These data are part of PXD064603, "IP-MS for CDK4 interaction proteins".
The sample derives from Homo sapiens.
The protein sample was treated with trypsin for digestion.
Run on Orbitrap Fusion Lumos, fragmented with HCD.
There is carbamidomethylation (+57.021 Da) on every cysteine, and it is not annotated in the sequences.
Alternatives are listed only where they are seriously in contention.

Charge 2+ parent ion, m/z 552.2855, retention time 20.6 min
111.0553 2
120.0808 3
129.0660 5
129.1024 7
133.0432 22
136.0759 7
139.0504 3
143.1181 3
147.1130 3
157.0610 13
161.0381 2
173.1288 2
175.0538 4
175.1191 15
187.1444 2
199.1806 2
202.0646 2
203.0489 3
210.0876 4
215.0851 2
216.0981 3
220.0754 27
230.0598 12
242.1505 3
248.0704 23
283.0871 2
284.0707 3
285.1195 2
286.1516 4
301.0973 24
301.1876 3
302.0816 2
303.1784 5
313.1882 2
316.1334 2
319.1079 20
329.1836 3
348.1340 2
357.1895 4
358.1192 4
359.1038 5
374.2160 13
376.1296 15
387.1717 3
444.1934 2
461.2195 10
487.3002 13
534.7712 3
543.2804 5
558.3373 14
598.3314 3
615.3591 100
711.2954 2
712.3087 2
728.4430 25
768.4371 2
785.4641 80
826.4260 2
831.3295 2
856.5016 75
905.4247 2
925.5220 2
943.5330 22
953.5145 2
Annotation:
129.0660,AG internal
133.0432,a1
175.1191,y1
216.0981,SAG internal
220.0754,a2
230.0598,b2-H2O
242.1505,AGL internal
248.0704,b2
286.1516,y2-NH3
301.0973,b3-H2O
303.1784,y2
313.1882,LAQ internal
319.1079,b3
329.1836,SAGL internal
348.1340,a4
357.1895,y3-NH3
358.1192,b4-H2O
374.2160,y3
376.1296,b4
487.3002,y4
543.2804,prec-H2O²⁺
558.3373,y5
598.3314,y6-NH3
615.3591,y6
728.4430,y7
768.4371,y8-NH3
785.4641,y8
856.5016,y9
925.5220,y10-H2O
943.5330,y10
Best match: CSAGLGALAQR (90%)
Elemental formula: C44H78N16O15S; Cleavages seen: 10 of 10; Observed mass: 1102.556 Da; Stretches of unproven order: none